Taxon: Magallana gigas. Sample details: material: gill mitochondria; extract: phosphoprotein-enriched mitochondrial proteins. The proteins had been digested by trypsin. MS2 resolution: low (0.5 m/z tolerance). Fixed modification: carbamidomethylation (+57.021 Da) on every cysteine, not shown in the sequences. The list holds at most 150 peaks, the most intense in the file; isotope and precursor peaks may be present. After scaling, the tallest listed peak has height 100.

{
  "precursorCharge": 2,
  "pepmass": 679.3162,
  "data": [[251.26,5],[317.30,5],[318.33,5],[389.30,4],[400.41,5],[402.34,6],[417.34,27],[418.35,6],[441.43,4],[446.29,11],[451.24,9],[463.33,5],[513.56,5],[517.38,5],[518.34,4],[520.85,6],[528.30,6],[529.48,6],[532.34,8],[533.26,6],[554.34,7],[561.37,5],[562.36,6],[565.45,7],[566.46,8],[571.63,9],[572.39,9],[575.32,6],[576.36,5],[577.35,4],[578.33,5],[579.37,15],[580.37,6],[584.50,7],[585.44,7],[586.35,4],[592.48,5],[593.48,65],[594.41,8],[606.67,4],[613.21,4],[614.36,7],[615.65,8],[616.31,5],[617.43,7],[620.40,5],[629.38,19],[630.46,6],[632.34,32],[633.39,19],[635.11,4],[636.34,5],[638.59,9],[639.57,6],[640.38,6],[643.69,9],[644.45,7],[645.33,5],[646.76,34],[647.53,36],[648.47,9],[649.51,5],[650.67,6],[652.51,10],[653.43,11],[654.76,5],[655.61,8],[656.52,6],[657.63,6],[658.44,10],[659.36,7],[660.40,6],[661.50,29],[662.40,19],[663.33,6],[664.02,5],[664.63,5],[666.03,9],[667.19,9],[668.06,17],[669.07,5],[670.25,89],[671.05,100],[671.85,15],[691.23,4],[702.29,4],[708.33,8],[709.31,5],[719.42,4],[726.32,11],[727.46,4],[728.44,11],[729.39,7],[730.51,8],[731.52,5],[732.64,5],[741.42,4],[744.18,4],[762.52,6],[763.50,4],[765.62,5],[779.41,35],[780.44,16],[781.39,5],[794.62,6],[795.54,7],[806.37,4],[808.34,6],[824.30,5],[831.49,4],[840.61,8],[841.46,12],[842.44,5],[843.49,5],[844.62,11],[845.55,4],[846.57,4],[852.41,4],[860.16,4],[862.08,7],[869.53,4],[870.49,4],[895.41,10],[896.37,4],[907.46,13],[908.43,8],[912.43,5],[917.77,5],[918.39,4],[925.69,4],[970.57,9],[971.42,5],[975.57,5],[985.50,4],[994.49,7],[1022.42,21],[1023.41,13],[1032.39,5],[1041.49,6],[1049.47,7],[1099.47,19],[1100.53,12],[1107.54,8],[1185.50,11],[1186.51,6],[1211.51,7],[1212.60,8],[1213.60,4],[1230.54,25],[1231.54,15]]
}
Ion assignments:
| m/z | ion |
|---|---|
| 317.30 | y(3) |
| 446.29 | y(4) |
| 451.24 | b(4) |
| 575.32 | y(5) |
| 579.37 | b(5) |
| 580.37 | b(5) M+1 |
| 593.48 | y(10)^2 |
| 614.36 | y(6)-H2O |
| 632.34 | y(6) |
| 670.25 | precursor-H2O^2 |
| 708.33 | b(6)-H2O |
| 726.32 | b(6) |
| 727.46 | b(6) M+1 |
| 779.41 | y(7) |
| 780.44 | y(7) M+1 |
| 895.41 | b(8)-NH3 |
| 896.37 | b(8)-NH3 M+1 |
| 907.46 | y(8) |
| 908.43 | y(8) M+1 |
| 912.43 | b(8) |
| 1022.42 | y(9) |
| 1041.49 | b(9) |
| 1185.50 | y(10) |
| 1186.51 | y(10) M+1 |
| 1211.51 | b(11) |
Sequence: ATYDQFGEEGLK - 0.99
Modified residues: none
Molecular formula: C60H88N14O22
Calculated monoisotopic mass: 1356.6198 Da
Error: -1.4 ppm
Backbone bonds with an ion: 9 of 11
Precursor neutral mass: 1356.618 Da